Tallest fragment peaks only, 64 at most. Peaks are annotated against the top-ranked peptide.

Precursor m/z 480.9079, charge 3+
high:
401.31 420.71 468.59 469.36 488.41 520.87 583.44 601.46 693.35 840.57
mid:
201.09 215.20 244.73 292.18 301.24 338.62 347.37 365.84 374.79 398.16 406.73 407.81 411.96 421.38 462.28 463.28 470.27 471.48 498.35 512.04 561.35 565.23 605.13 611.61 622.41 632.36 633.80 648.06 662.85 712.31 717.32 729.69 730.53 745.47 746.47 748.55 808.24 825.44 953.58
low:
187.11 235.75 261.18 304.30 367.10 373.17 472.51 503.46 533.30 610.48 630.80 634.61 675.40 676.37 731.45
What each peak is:
  304.30 y2 +ER
  401.31 y3 +P
  488.41 y4 +S
  244.73 y4++
  601.46 y5 +L
  301.24 y5++
  748.55 y6 +F
  374.79 y6++
  292.18 b2 +KY
  421.38 b3 +E
  622.41 b5 +SN
  693.35 b6 +A
  347.37 b6++
  840.57 b7 +F
  420.71 b7++
  953.58 b8 +L
  520.87 b9++ +S
  583.44 y5-H2O
  730.53 y6-H2O
  365.84 y6-H2O++
  648.06 y11-H2O++
  675.40 b6-H2O
  676.37 b6-NH3
  468.59 b8-H2O++
  512.04 b9-H2O++
Rank 1: KYESNAFLSPER, probability 0.99
Modified residues: none | Chemical formula: C64H97N17O21 | Calculated mass: 1439.7045 Da | Mass error: -1.8 ppm | Precursor neutral mass: 1439.702 Da | Order not fixed by the main ion series: K1-Y2, S4-N5, E11-R12

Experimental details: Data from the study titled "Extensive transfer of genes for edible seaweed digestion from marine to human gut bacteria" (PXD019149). The sample was sourced from Bacteroides thetaiotaomicron. Sample details: strain: 3731. The digest was prepared with trypsin. For these measurements the instrument was LTQ Orbitrap Classic and fragmentation was done by CID. The fragment scans are low resolution (about ±0.5 m/z).